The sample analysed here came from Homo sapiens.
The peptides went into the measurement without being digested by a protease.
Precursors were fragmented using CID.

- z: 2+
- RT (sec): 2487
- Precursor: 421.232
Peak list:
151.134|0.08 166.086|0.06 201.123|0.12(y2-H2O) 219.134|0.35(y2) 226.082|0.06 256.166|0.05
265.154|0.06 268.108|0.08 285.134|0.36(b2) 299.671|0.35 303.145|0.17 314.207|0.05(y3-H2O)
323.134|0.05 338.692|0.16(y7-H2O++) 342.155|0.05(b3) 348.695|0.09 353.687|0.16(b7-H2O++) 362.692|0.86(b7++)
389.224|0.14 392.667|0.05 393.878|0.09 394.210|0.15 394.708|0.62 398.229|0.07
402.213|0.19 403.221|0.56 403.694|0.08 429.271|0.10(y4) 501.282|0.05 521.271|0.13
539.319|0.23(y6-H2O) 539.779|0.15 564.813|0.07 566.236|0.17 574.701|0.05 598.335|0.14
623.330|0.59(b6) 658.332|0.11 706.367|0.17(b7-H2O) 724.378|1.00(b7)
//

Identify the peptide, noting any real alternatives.
FHGAPLTV (very high, 99%)

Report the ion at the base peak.
m/z 724.378 corresponds to b7, i.e. the first 7 residues (FHGAPLT), charge 1+.

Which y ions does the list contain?
y2 and y4.